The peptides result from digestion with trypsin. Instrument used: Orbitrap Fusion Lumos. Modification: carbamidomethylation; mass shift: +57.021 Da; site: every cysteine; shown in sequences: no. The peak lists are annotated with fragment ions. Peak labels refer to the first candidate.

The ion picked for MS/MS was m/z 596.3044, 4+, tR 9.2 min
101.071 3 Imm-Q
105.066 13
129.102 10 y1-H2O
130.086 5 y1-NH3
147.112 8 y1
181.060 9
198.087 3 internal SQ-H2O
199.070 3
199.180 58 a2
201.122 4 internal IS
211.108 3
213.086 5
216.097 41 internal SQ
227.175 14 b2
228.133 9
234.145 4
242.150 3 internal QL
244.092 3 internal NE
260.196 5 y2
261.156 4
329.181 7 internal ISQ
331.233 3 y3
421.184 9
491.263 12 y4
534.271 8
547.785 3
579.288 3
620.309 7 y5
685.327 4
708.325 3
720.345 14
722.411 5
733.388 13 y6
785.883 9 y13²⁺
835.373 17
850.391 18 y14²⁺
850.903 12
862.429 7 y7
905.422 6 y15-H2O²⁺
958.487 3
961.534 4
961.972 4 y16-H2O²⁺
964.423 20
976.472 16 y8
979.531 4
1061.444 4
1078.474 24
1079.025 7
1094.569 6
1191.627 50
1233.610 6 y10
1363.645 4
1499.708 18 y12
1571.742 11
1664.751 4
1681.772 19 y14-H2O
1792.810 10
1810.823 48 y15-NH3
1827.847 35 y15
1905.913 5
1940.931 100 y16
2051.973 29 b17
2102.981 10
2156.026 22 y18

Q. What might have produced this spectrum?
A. IISQLQEAHEEKNELECALK (99%)